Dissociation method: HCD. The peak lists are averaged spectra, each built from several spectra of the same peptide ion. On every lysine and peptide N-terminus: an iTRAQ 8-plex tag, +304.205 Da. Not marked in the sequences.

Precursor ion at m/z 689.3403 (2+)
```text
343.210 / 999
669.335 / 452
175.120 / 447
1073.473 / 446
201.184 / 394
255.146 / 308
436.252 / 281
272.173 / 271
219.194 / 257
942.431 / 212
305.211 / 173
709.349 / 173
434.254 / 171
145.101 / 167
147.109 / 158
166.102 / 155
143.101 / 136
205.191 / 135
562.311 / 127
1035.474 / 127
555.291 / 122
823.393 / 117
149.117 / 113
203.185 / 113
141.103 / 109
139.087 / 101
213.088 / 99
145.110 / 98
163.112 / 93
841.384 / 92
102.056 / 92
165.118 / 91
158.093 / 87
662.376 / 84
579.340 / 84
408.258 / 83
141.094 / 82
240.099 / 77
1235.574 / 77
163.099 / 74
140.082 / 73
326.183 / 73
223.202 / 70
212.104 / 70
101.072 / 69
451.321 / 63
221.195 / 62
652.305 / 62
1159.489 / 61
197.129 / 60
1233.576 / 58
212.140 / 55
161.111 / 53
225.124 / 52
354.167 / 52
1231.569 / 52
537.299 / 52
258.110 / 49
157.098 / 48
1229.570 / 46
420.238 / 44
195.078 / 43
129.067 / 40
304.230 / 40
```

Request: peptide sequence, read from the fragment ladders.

Taking the precursor at m/z 689.3403 with its charge of 2+, we get a neutral mass of 1376.666 Da.

y ions in order from the C-terminus, measured from water plus a proton (19.018):
y1 175.120: +156.102 = R
y2 272.173: +97.053 = P
y3 343.210: +71.037 = A
y5 555.291: +212.081 = a gap that may be D + P (this step gives no order)
y6 669.335: +114.044 = N
y8 841.384: +172.049 = a gap that may be D + G (this step gives no order)
y9 942.431: +101.047 = T
Going from the last y ion to the whole peptide (MH+): 435.24 = M with the terminal +304.21

b ions in order from the N-terminus, measured from a proton (1.007):
b1 436.252: +435.245 = M with the terminal +304.21
b2 537.299: +101.047 = T
b4 709.349: +172.050 = a gap that may be D + G (this step gives no order)
b5 823.393: +114.044 = N
b7 1035.474: +212.081 = a gap that may be D + P (this step gives no order)
Subtracting water and the last b ion from MH+: 324.19 = a gap, left open

Together the steps give MT[gap 172.050]N[gap 212.081]APR, with each open stretch written as its mass.

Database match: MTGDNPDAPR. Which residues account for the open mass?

- GD: calculated 172.048, observed 172.050
- PD: calculated 212.080, observed 212.081
Total: 1376.666 Da calculated, 1376.666 Da from the precursor.

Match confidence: firm
Interpreted peaks:
158.093,y1-NH3
175.120,y1
212.104,NP internal
213.088,PD internal
255.146,y2-NH3
272.173,y2
305.211,cleaved tag
326.183,y3-NH3
343.210,y3
408.258,a1
436.252,b1
537.299,b2
555.291,y5
652.305,y6-NH3
669.335,y6
709.349,b4
823.393,b5
841.384,y8
942.431,y9
1035.474,b7